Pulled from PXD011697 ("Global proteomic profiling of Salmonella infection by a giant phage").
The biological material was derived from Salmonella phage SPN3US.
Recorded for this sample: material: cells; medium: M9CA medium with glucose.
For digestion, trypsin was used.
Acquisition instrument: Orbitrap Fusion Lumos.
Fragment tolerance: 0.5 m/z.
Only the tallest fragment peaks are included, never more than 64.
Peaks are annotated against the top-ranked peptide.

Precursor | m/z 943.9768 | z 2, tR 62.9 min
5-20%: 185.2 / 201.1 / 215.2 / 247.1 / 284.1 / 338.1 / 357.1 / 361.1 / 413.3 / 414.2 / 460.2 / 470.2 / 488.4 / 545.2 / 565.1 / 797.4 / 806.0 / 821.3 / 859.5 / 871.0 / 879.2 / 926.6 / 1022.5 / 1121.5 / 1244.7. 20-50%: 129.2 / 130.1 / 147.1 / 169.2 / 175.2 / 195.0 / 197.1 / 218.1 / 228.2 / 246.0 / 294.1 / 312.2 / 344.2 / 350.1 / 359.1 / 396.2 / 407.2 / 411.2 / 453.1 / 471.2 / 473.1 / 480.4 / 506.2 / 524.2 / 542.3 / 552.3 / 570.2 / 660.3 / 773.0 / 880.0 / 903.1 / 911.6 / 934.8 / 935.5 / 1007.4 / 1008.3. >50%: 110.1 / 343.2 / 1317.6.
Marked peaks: 110.1 is imm(H), 175.2 is y_1+, 396.2 is b_3-H2O+, 453.1 is b_4-H2O+, 471.2 is b_4+, 542.3 is a_5+, 552.3 is b_5-H2O+, 570.2 is b_5+, 806.0 is y_14++, 859.5 is y_7+, 934.8 is precursor-H2O++, 1022.5 is y_8+, 1121.5 is y_9+, 1317.6 is y_11+
Proposed sequence: EM(ox)HGVPVVYLSQLNER
Conf.: almost certain
Modified residues: oxidation on M2
Monoisotopic mass: 1885.9356 Da
Intensity explained: 27%
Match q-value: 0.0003
Precursor neutral mass: 1885.939 Da